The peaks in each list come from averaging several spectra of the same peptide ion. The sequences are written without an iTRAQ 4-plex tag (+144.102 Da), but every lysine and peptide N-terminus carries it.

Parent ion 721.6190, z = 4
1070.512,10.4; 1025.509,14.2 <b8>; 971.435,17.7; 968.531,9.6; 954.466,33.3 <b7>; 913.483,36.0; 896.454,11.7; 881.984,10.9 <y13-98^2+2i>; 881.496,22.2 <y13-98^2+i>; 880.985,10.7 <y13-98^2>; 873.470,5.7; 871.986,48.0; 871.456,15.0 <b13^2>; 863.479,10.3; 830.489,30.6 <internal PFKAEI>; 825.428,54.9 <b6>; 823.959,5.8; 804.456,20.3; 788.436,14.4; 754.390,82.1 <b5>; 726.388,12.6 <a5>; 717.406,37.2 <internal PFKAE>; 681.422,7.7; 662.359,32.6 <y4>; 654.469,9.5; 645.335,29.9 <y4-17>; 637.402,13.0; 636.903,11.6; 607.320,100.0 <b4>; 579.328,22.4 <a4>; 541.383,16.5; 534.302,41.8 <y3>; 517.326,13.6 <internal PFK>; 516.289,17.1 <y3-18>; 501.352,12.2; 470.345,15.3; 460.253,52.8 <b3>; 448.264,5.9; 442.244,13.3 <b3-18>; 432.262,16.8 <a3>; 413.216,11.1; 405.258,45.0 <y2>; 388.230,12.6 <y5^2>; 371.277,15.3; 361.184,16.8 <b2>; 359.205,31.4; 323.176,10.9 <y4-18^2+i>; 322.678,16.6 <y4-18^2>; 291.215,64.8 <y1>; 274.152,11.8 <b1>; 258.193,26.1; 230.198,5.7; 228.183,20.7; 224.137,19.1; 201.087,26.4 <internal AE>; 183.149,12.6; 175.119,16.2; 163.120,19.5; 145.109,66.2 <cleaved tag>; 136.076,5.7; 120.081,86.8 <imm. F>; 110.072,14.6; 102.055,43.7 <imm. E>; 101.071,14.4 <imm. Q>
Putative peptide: ESVFFAEAPFKAEIS[+79.9663]SIQENK (confidence 0.60); or ESVFFAEAPFKAEISS[+79.9663]IQENK (confidence 0.40)
Localization is not certain.
Source protein: Ankycorbin (Rai14, Q9EP71)

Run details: Sampled organism(s): Mus musculus. Fragmentation was carried out by HCD.